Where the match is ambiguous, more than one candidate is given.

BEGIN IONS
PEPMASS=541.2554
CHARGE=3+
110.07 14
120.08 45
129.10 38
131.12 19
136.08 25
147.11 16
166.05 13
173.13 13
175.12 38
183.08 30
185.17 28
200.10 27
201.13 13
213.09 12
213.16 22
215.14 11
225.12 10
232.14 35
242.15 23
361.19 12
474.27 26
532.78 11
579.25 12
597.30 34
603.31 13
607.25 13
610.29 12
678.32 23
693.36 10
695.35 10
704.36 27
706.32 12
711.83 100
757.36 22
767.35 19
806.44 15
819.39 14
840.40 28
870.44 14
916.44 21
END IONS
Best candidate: AQGGDGVVPDTELEGR, carrying a sodium ion in place of a proton (+21.982 Da) at an undetermined site (confidence 90%)
Protein match: Laminin subunit gamma-2 (LAMC2, Q13753)
Measured neutral mass: 1620.744 Da
Peak assignments: {"175.12": "y1", "183.08": "b2-NH3", "200.10": "b2", "213.09": "internal PD", "232.14": "y2", "361.19": "y3", "474.27": "y4", "579.25": "a7", "603.31": "y5", "607.25": "b7", "678.32": "a8", "704.36": "y6", "706.32": "b8", "711.83": "y14++", "767.35": "y15-NH3++", "819.39": "y7", "916.44": "y8"}

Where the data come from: The sample comes from Homo sapiens. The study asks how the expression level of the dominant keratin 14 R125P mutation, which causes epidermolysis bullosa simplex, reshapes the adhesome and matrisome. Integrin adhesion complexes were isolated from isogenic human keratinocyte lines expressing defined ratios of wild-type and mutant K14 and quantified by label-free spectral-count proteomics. Sample details: material: integrin adhesion complexes from keratinocytes; time: 72 h culture; extract: DTBP-crosslinked integrin adhesion complex isolation, in-gel trypsin digestion. Proteolysis: trypsin. Which instrument? Q Exactive HF.